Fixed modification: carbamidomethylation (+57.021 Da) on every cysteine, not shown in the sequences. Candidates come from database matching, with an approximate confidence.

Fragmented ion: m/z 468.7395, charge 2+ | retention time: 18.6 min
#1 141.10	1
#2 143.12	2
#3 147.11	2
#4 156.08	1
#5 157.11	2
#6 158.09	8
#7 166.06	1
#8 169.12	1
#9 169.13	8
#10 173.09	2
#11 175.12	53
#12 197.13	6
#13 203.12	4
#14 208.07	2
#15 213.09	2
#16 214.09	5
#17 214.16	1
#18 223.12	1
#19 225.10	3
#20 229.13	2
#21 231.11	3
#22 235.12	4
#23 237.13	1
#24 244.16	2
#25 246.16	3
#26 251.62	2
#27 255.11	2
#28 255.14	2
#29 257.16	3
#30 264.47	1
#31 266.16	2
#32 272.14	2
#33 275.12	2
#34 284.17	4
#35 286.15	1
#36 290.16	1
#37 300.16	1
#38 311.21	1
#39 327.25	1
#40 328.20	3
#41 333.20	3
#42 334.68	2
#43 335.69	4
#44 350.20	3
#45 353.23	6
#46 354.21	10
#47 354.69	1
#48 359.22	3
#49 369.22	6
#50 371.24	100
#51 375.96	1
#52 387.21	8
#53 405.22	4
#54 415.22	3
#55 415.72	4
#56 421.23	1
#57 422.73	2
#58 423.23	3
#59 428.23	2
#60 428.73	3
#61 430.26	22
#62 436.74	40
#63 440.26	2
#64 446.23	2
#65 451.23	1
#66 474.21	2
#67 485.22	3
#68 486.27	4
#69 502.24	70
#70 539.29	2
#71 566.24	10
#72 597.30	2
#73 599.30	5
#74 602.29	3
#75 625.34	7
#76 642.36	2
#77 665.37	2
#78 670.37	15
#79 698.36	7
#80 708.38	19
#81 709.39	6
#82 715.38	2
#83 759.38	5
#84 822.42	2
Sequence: FM[Oxidation]RDPVR, probability 0.95
Modifications: oxidation on M2; Molecular formula: C40H65N13O11S; Precursor mass error: -0.3 ppm; Share of listed intensity explained: 61%; Backbone bonds with an ion: 4 of 6; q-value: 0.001; Neutral mass: 935.464 Da; Order not fixed by the main ion series: F1-M2, P5-V6
Peak labels:
157.11 → y(1)-H2O
158.09 → y(1)-NH3
175.12 → y(1)
231.11 → b(2)-CH4SO
257.16 → y(2)-NH3
353.23 → y(3)-H2O
354.21 → y(3)-NH3
371.24 → y(3)
387.21 → b(3)-CH4SO
436.74 → p-CH4SO++
486.27 → y(4)
502.24 → b(4)-CH4SO
566.24 → b(4)
599.30 → b(5)-CH4SO
625.34 → y(5)-NH3
642.36 → y(5)
698.36 → b(6)-CH4SO

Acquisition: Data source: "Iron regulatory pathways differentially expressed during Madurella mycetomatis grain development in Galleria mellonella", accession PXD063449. Taxon: Madurella mycetomatis. Sample details: strain: MM55; material: mycelia; treatment: iron limitation; time: 7 days; medium: iron-deplete yeast nitrogen base with glucose and glutamine, pH 6.5; extract: SDS lysate, FASP tryptic digest. The peptides result from digestion with trypsin. MS instrument: Q Exactive | fragmentation: HCD.